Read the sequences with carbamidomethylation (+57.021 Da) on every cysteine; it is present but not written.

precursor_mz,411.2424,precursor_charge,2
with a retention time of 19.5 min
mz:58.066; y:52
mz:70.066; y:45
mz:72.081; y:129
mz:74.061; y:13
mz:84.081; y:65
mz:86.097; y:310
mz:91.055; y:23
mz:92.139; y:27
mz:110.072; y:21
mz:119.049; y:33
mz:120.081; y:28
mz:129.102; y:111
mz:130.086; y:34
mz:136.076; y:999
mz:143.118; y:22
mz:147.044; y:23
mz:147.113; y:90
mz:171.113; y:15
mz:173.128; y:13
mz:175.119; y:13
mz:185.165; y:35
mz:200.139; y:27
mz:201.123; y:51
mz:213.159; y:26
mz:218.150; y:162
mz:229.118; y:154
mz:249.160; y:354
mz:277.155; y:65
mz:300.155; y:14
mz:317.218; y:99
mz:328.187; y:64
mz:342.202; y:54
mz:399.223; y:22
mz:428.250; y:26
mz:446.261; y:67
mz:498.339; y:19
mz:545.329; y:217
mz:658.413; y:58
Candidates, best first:
- YLVEVAK, probability 99%
PTMs: none
Molecular formula: C39H64N8O11
Calculated mass: 820.4695 Da
Error: +1.0 ppm
Intensity explained: 91%
Measured neutral mass: 820.470 Da
Fragment matches: 72.081 (immonium V) | 84.081 (immonium K-NH3) | 86.097 (immonium L/I) | 129.102 (y(1)-H2O) | 130.086 (y(1)-NH3) | 136.076 (immonium Y) | 143.118 (int VA-CO) | 147.113 (y(1)) | 171.113 (int VA) | 185.165 (int LV-CO) | 200.139 (y(2)-H2O) | 201.123 (y(2)-NH3) | 213.159 (int LV) | 218.150 (y(2)) | 229.118 (int VE) | 249.160 (a(2)) | 277.155 (b(2)) | 300.155 (int EVA) | 317.218 (y(3)) | 328.187 (int VEV) | 342.202 (int LVE) | 399.223 (int VEVA) | 428.250 (y(4)-H2O) | 446.261 (y(4)) | 545.329 (y(5)) | 658.413 (y(6))

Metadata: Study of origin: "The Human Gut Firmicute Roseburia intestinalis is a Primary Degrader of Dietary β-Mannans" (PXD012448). The analysed material came from Roseburia intestinalis L1-82. The study asks how the gut Firmicute Roseburia intestinalis degrades dietary β-mannans. Cultures grown on YCFA with glucose or acetylated galactoglucomannan (AcGGM) as sole carbon source were compared by label-free proteomics of gel-fractionated proteins. The sample: strain: L1-82; genome: PRJNA30005; medium: YCFA with 0.5% acetylated galactoglucomannan; time: mid-exponential phase. Digestion enzyme: trypsin. Spectra were recorded on Q Exactive using HCD fragmentation.